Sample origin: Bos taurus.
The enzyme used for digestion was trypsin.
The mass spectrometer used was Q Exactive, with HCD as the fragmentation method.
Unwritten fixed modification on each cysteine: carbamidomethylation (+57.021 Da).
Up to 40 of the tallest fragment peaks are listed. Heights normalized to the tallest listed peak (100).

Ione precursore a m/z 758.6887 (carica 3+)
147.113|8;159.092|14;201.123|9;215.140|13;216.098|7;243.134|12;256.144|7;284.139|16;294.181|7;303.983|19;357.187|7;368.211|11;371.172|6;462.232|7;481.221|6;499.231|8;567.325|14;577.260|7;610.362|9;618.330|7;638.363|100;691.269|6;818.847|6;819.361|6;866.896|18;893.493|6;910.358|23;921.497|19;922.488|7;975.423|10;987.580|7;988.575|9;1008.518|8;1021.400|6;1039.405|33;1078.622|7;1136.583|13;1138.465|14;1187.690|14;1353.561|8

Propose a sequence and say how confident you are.
RAEPLAPWSQVEGM[Oxidation]EDWEK
Assignment confidence: 0.99

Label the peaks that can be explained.
147.113 y1
159.092 W immonium
216.098 internal SQ
256.144 internal PW-CO
284.139 internal PW
357.187 b3
368.211 b7++
371.172 internal PWS
462.232 y3
499.231 internal PWSQ
567.325 b5
577.260 y4
610.362 a6
618.330 b11++
638.363 b6
818.847 y13++
893.493 a8
910.358 y7
921.497 b8
1008.518 b9
1021.400 y8-H2O
1039.405 y8
1136.583 b10
1138.465 y9
1353.561 y11

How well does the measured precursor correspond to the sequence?
Theory gives m/z 758.6880; the error is then +0.9 ppm.

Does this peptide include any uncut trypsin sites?
1 missed, following R1.